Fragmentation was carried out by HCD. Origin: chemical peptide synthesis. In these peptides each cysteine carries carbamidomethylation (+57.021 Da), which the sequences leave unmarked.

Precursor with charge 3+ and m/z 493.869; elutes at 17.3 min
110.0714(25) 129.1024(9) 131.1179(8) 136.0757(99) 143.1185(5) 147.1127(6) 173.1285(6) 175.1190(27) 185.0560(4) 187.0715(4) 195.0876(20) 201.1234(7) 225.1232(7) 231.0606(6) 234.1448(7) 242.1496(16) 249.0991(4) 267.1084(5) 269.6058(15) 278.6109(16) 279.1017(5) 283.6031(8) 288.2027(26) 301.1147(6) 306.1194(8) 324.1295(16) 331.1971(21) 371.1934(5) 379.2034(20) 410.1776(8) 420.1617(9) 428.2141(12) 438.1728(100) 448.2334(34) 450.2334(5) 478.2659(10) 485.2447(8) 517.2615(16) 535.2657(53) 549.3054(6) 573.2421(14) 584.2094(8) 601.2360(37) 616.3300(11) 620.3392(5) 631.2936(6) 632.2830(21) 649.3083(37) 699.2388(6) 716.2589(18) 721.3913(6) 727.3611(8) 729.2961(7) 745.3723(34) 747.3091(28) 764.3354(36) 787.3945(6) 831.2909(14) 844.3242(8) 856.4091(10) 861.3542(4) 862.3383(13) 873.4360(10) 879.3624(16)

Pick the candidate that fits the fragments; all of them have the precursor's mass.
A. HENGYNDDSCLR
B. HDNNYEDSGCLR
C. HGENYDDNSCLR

(C)

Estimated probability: 99%
Labelled peaks:
* 110.07 = Imm-H
* 136.08 = Imm-Y
* 175.12 = y1
* 187.07 = int GE
* 195.09 = b2
* 231.06 = int DD
* 288.20 = y2
* 301.11 = int GEN
* 306.12 = b3-H2O
* 324.13 = b3
* 410.18 = a4
* 420.16 = b4-H2O
* 438.17 = b4
* 448.23 = y3
* 535.27 = y4
* 573.24 = a5
* 584.21 = b5-NH3
* 601.24 = b5
* 631.29 = y5-H2O
* 632.28 = y5-NH3
* 649.31 = y5
* 699.24 = b6-NH3
* 716.26 = b6
* 747.31 = y6-NH3
* 764.34 = y6
* 831.29 = b7
* 861.35 = y7-H2O
* 862.34 = y7-NH3
* 879.36 = y7